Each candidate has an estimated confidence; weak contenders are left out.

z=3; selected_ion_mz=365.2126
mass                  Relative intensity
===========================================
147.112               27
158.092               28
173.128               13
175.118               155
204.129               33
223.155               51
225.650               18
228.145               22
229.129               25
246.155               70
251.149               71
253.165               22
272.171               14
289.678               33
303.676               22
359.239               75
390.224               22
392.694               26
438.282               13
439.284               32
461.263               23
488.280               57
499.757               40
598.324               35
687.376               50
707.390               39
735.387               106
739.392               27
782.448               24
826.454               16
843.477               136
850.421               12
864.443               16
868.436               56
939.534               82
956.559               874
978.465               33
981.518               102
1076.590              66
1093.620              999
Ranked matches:
#1 HLRAQEIAR (prob. 0.99)
Formula: C46H80N18O13; Precursor mass error: +0.7 ppm; Species: Caenorhabditis elegans; Residues whose order the peaks leave open: A4-Q5
Marked peaks: {"y1": 175.12, "y2": 246.16, "y3": 359.24, "y4": 488.28, "y6": 687.38, "y7": 843.48, "y8": 956.56, "b2": 251.15, "b3++": 204.13, "b5++": 303.68, "b6": 735.39, "y1-NH3": 158.09, "y2-H2O": 228.15, "y2-NH3": 229.13, "y5-H2O": 598.32, "y7-NH3": 826.45, "y8-NH3": 939.53, "b3-NH3": 390.22, "b4-NH3": 461.26, "a2": 223.16, "a6": 707.39, "parent": 1093.62}

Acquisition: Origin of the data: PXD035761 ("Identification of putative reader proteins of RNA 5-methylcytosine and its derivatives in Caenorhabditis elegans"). Taxon: Caenorhabditis elegans. Experimental condition: material: whole worm lysate, RNA bait pulldown; time: gravid adult; medium: NGM plates with E. coli HB101. Digestion enzyme: trypsin. Data were collected on Q Exactive. Multiply charged fragments may be listed at their singly charged m/z, since the data were charge-deconvoluted.